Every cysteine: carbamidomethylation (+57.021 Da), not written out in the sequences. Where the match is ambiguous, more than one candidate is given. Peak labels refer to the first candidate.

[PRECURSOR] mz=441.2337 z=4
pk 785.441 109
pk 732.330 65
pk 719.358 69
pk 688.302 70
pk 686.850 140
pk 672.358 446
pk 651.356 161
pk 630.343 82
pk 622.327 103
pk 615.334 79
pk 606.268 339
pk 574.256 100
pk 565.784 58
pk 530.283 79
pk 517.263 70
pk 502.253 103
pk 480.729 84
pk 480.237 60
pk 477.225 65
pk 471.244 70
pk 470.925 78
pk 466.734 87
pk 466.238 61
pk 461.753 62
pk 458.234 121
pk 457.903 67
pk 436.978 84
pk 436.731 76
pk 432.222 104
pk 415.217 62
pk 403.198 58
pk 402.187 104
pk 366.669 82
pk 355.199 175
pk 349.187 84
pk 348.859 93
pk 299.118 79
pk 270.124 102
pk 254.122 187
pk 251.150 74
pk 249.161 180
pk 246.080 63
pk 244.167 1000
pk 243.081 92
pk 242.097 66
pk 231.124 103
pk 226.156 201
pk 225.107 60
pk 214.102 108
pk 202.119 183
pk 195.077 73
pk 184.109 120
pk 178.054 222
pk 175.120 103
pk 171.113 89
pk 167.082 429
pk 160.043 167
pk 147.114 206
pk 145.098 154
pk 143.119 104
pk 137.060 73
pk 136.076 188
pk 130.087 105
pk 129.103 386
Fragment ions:
y1 +K	147.114
y2 +P	244.167
y4 +EE	502.253
y5 +L	615.334
y6 +G	672.358
y7 +L	785.441
y8²⁺ +H	461.753
y9²⁺ +H	530.283
y12²⁺ +GGK	651.356
y1-H2O	129.103
y1-NH3	130.087
y2-H2O	226.156
y3-H2O	355.199
b9-H2O²⁺	480.237
b9-NH3²⁺	480.729
b11-NH3²⁺	565.784
b12-NH3²⁺	622.327
b13-NH3²⁺	686.850
precursor-H2O⁴⁺	436.731
precursor-NH3⁴⁺	436.978
Interpretation: QM[+15.9949]GKGGKHHLGLEEPK
ID confidence: almost certain
Mods: oxidation on M2
Theoretical neutral mass: 1760.8992 Da
Error: +3.7 ppm
Bond coverage: 9 of 15
Source protein: Insulin-like growth factor-binding protein 2 (IGFBP2, P18065)
Residues: 201-216
Precursor neutral mass: 1760.906 Da

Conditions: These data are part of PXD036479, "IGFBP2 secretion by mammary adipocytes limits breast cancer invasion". Material from Homo sapiens was analysed. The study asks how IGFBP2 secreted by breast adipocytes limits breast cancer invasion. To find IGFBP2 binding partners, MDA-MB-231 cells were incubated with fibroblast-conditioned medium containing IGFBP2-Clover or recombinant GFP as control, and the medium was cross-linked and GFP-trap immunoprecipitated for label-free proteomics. The digestion used trypsin. The peptide ions were fragmented by HCD; the mass spectrometer was Q Exactive HF.